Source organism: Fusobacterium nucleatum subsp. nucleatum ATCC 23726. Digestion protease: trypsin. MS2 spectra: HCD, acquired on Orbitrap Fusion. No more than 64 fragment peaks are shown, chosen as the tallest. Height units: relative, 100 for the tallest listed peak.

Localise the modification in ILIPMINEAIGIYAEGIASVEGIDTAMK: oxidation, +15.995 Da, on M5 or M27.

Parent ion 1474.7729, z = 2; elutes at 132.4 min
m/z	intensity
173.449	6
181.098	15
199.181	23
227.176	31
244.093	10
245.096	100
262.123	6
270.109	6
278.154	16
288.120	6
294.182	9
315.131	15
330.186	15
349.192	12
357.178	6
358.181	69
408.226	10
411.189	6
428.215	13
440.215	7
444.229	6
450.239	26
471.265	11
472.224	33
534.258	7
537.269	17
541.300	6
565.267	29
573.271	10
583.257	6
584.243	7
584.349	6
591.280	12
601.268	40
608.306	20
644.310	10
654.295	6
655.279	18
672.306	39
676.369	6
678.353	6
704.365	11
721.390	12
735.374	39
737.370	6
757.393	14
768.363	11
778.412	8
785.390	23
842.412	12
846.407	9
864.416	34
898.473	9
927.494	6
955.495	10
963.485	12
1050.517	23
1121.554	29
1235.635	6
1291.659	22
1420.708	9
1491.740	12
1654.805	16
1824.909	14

Ion(s) y5+ at 565.267, y7+ at 735.374 and y8+ at 864.416: match for M5, no match for M27. Site assignment: M5 (ILIPM(ox)INEAIGIYAEGIASVEGIDTAMK).

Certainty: 99%
Peak labels: 278.15 y2+ | 349.19 y3+ | 450.24 y4+ | 565.27 y5+ | 678.35 y6+ | 735.37 y7+ | 864.42 y8+ | 963.49 y9+ | 1050.52 y10+ | 1121.55 y11+ | 1291.66 y13+ | 1420.71 y14+ | 1491.74 y15+ | 1654.81 y16+ | 1824.91 y18+ | 227.18 b2+ | 584.35 b5+ | 846.41 y8-H2O+ | 737.37 y15-H2O++ | 199.18 a2+ | 270.11 internal-DTA-H2O | 288.12 internal-DTA | 315.13 internal-NEA | 357.18 internal-INE | 358.18 internal-IPM(ox) | 428.22 internal-INEA | 471.27 internal-LIPM(ox) | 472.22 internal-PM(ox)IN | 601.27 internal-PM(ox)INE | 672.31 internal-PM(ox)INEA